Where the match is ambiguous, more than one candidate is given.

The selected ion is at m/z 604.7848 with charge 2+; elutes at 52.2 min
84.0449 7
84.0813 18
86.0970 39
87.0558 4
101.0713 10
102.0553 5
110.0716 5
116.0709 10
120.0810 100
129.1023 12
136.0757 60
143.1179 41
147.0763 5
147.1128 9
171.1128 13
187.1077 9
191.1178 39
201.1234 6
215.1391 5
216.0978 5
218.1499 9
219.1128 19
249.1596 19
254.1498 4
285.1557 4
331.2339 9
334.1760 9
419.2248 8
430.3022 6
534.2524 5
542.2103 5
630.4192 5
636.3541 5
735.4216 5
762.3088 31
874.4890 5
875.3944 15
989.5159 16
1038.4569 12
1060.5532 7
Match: GIYIC(+125.05)DGSQK
Confidence: 99%
Other candidates: -
Theoretical neutral mass: 1207.5543 Da
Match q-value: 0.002
Protein's organism: Caenorhabditis elegans
Residues the ladder does not order: G1-I2, G7-Q9
Ion assignments:
84.0449 7 imm Q-17
84.0813 18 imm K-17
86.0970 39 imm L/I
87.0558 4 ?
101.0713 10 imm Q
102.0553 5 ?
110.0716 5 ?
116.0709 10 ?
120.0810 100 ?
129.1023 12 y1-18
136.0757 60 imm Y
143.1179 41 a2
147.0763 5 ?
147.1128 9 y1
171.1128 13 b2
187.1077 9 ?
191.1178 39 ?
201.1234 6 ?
215.1391 5 ?
216.0978 5 SQ internal
218.1499 9 ?
219.1128 19 ?
249.1596 19 ?
254.1498 4 ?
285.1557 4 ?
331.2339 9 ?
334.1760 9 b3
419.2248 8 y4
430.3022 6 ?
534.2524 5 y5
542.2103 5 ?
630.4192 5 ?
636.3541 5 ?
735.4216 5 ?
762.3088 31 y6
874.4890 5 ?
875.3944 15 y7
989.5159 16 ?
1038.4569 12 y8
1060.5532 7 ?

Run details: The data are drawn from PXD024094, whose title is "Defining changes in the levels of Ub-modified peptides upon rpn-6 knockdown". Species of origin: Caenorhabditis elegans. Experimental condition: material: whole worms; genotype: wild type; time: day 5 of adulthood; extract: diGly (K-ε-GG) peptide enrichment; treatment: vector RNAi (control). Digested with trypsin. Instrument: Q Exactive HF; fragmentation: HCD.